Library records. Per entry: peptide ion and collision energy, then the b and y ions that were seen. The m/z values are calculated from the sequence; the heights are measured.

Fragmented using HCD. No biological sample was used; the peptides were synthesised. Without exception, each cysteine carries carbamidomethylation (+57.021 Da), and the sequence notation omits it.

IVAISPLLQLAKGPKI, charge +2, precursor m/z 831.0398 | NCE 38
(132.102 10) y1
(213.160 1000) b2
(260.197 50) y2
(284.197 830) b3
(357.250 80) y3
(397.281 30) b4
(414.271 170) y4
(484.313 40) b5
(542.366 290) y5
(581.366 20) b6
(589.387 140) y11^2
(613.403 220) y6
(624.408 20) b12^2
(632.903 60) y12^2
(694.450 20) b7
(726.487 160) y7
(854.546 140) y8
(967.630 200) y9
(1080.714 50) y10
(1177.767 360) y11
(1264.799 290) y12
(1377.883 40) y13
(1448.920 90) y14

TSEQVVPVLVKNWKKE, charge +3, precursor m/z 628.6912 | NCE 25
(148.060 50) y1
(189.087 400) b2
(276.155 110) y2
(318.130 90) b3
(404.250 10) y3
(416.737 20) y6^2
(446.188 150) b4
(466.272 10) y7^2
(522.814 30) y8^2
(545.257 110) b5
(620.874 1000) y10^2
(644.325 40) b6
(670.408 730) y11^2
(704.373 40) y5
(719.943 640) y12^2
(783.972 520) y13^2
(832.468 30) y6
(848.493 420) y14^2
(892.009 90) y15^2
(931.536 30) y7
(1044.620 20) y8
(1240.741 110) y10

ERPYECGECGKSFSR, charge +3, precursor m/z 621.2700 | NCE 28
(175.119 147) y1
(262.151 59) y2
(286.151 500) b2
(312.677 88) y5^2
(341.188 206) y6^2
(409.219 147) y3
(421.203 853) y7^2
(446.685 88) b7^2
(485.724 88) y8^2
(496.251 1000) y4
(511.206 147) b8^2
(514.235 176) y9^2
(546.267 176) b4
(594.250 470) y10^2
(624.346 265) y5
(658.772 88) y11^2
(675.310 559) b5
(681.368 706) y6
(683.779 88) b11^2
(727.295 118) b12^2
(740.303 59) y12^2
(788.830 941) y13^2
(835.340 176) b6
(841.398 618) y7
(844.346 88) b14^2
(892.362 353) b7
(970.441 118) y8
(1021.404 706) b8
(1027.463 176) y9
(1181.435 88) b9
(1187.493 118) y10
(1238.457 147) b10

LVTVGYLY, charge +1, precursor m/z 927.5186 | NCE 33
(182.081 66) y1
(213.160 710) b2
(295.165 421) y2
(314.207 1000) b3
(413.276 39) b4
(458.229 53) y3
(470.297 276) b5
(515.250 53) y4
(614.318 66) y5
(633.361 250) b6
(746.445 66) b7

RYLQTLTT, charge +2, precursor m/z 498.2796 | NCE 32
(120.066 520) y1
(221.113 540) y2
(281.161 240) b4^2
(433.256 210) b3
(438.751 300) b7^2
(561.314 560) b4
(662.362 1000) b5
(775.446 990) b6
(876.494 210) b7

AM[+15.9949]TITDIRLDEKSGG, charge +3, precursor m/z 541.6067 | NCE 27
(219.080 300) b2
(220.093 40) y3
(320.127 90) b3
(348.188 20) y4
(431.225 30) y8^2
(433.212 20) b4
(477.230 60) y5
(487.767 810) y9^2
(545.280 50) y10^2
(595.804 370) y11^2
(649.286 20) b6
(652.346 300) y12^2
(702.870 1000) y13^2
(776.388 20) y14^2
(974.527 10) y9
(1190.601 30) y11

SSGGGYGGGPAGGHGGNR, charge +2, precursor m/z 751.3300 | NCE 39
(175.071 30) b2
(175.119 150) y1
(232.093 30) b3
(346.136 60) b5
(346.183 60) y3
(403.205 380) y4
(411.702 140) y9^2
(440.213 140) y10^2
(468.723 50) y11^2
(497.234 110) y12^2
(540.264 220) y5
(578.766 70) y13^2
(597.285 200) y6
(654.307 570) y7
(725.344 190) y8
(822.397 520) y9
(879.418 390) y10
(936.439 430) y11
(993.461 1000) y12
(1156.524 160) y13
(1213.546 40) y14
(1270.567 40) y15

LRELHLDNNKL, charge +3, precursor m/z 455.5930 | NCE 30
(132.102 296) y1
(260.197 130) y2
(270.192 56) b2
(325.193 1000) b5^2
(358.701 56) y6^2
(374.240 37) y3
(381.735 185) b6^2
(399.235 315) b3
(427.230 74) y7^2
(439.248 667) b7^2
(483.772 37) y8^2
(488.283 111) y4
(496.270 629) b8^2
(512.319 537) b4
(553.291 537) b9^2
(603.310 278) y5
(617.339 167) b10^2
(626.344 407) y10^2
(649.378 648) b5
(716.394 167) y6
(762.462 93) b6
(877.489 74) b7
(991.532 37) b8
(1105.575 37) b9